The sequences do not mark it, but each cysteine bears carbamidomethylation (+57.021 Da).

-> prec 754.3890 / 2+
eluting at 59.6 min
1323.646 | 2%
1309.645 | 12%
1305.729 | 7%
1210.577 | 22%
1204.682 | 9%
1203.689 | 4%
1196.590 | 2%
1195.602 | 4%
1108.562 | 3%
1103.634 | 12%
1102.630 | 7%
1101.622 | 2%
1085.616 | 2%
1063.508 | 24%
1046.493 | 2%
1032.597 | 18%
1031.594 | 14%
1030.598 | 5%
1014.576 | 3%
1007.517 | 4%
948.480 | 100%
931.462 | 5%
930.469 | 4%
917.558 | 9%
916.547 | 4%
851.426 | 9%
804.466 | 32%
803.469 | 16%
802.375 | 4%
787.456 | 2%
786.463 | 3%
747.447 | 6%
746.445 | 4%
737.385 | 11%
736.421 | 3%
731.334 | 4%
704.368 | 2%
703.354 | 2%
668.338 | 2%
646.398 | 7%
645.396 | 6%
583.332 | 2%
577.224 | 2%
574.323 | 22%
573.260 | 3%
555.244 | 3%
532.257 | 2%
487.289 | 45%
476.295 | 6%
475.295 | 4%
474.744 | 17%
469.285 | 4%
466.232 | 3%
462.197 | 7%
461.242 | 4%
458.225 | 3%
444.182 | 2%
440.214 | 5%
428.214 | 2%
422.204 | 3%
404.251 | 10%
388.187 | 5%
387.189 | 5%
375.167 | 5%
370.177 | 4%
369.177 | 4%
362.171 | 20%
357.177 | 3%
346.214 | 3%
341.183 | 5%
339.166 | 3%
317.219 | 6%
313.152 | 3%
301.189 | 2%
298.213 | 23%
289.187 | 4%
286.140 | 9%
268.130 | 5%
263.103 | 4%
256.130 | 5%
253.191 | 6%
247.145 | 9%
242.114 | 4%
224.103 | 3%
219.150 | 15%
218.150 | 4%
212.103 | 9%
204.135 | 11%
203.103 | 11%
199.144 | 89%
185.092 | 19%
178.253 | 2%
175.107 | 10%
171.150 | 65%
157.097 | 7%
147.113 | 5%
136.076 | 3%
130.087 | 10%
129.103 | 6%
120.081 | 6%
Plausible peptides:
#1 VVVFDPNYSPTAAK (90%)
Modified residues: none
Precursor error: -5.6 ppm
Intensity explained: 64%
Bond coverage: 11 of 13
Neutral mass: 1506.763 Da
Assignments:
y1	147.113
y2	218.150
y3	289.187
y5	487.289
y6	574.323
y7	737.385
y8	851.426
y9	948.480
y9++	474.744
y10	1063.508
y10++	532.257
y11	1210.577
y12	1309.645
b2	199.144
b3	298.213
y1-H2O	129.103
y1-NH3	130.087
y9-H2O	930.469
y9-NH3	931.462
y9-NH3++	466.232
a2	171.150
SP-CO internal	157.097
SP internal	185.092
PN internal	212.103
VF-CO internal	219.150
VF internal	247.145
FD internal	263.103
SPT-H2O internal	268.130
SPT internal	286.140
PTAA internal	341.183
VVF internal	346.214
SPTA internal	357.177
VFD internal	362.171
PNY internal	375.167
VVFD internal	461.242
PNYS internal	462.197
immonium F	120.081
immonium Y	136.076
Probable second peptide in the scan: TTTTANLGTGLASLGK, charge 2, m/z 753.41; its peaks: b2 203.103, y2 204.135, y3 317.219, y4 404.251, y7 645.396, y8 746.445, y9 803.469, y10 916.547, y11 1030.598, y12 1101.622

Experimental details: The sample was sourced from Moorella thermoacetica ATCC 39073. Proteins extracted with 1% SDS and 8 M urea, sonicated, trypsin digested, C18 spin column cleanup; EASY-nano-LC 1200 coupled to Orbitrap Fusion Lumos, DDA, label-free. Recorded for this sample: strain: ATCC 39073. Protease for the digest: trypsin. For these measurements the instrument was Orbitrap Fusion Lumos and fragmentation was done by HCD.